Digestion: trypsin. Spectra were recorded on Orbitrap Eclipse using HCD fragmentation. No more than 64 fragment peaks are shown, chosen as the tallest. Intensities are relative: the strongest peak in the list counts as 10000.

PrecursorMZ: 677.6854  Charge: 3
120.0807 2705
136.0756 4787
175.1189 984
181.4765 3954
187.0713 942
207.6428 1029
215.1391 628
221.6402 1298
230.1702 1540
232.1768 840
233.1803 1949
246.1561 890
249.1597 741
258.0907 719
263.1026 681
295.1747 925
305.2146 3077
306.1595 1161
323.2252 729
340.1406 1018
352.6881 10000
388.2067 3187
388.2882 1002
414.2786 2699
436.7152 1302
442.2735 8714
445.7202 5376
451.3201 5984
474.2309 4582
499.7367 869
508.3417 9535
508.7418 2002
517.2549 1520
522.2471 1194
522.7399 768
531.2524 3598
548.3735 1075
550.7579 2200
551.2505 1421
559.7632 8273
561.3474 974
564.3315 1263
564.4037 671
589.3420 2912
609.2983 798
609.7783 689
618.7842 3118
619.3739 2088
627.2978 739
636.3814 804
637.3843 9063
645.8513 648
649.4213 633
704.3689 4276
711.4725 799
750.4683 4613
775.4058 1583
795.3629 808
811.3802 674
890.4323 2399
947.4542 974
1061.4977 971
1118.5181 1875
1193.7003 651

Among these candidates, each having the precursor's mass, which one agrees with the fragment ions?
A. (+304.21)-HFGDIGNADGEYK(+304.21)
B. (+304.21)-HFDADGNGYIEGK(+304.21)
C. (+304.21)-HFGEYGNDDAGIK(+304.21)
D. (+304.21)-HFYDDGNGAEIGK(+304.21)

Option: B; peptide: (+304.21)-HFDADGNGYIEGK(+304.21). The b and y ions that match come to 5 for A, 20 for B, 8 for C and 7 for D.

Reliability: very strong, 99%
Fragment assignments:
ion	m/z
imm F	120.08
imm Y	136.08
int(DA)	187.07
b1 2+	221.64
int(FD)	263.10
b2 2+	295.17
cleaved tag	305.21
b3 2+	352.69
b4 2+	388.21
a1	414.28
b5-H2O 2+	436.72
b1	442.27
b5 2+	445.72
y1	451.32
b6 2+	474.23
y2	508.34
b7-H2O 2+	522.25
b7-NH3 2+	522.74
b7 2+	531.25
b8-H2O 2+	550.76
b8-NH3 2+	551.25
b8 2+	559.76
a2	561.35
b2	589.34
y3-H2O	619.37
y3	637.38
b3	704.37
y4	750.47
b4	775.41
b5	890.43
b6	947.45
b7	1061.50
b8	1118.52